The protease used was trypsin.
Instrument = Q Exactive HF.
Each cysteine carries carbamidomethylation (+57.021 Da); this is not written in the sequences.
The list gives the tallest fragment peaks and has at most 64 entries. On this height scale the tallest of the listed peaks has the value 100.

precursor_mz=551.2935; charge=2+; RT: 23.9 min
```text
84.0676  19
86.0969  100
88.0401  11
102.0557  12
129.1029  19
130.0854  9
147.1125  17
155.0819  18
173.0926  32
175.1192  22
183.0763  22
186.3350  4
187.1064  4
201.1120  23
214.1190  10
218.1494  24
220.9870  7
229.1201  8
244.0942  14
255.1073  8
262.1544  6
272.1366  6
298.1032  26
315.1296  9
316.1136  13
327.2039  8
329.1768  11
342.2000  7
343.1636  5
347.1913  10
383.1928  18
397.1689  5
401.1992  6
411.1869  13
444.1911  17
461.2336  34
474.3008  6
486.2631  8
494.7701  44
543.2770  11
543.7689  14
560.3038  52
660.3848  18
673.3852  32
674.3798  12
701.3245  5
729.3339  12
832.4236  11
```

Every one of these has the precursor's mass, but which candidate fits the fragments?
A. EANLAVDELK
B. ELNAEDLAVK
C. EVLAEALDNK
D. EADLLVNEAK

D (EADLLVNEAK).

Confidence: 99%
Fragment annotation: L/I immonium (86.0969), y5 (560.3038), y4 (461.2336), y6 (673.3852), a2 (173.0926), b3-H2O (298.1032), y2 (218.1494), b2-H2O (183.0763), y1-H2O (129.1029), y1 (147.1125), internal-NE (244.0942), b4-H2O (411.1869), b3 (316.1136), a1 (102.0557), y5-NH3 (543.2770), D immonium (88.0401), internal-VN (214.1190), y3 (347.1913), y1-NH3 (130.0854), internal-NEA (315.1296), internal-DL (229.1201), internal-LVN (327.2039), internal-DLL (342.2000)
Likely co-fragmented peptide: DRGDWVISR/2 at m/z 552.28, with y1 (175.1192), b2 (272.1366), y4 (474.3008), y5 (660.3848), b6 (729.3339), y7 (832.4236)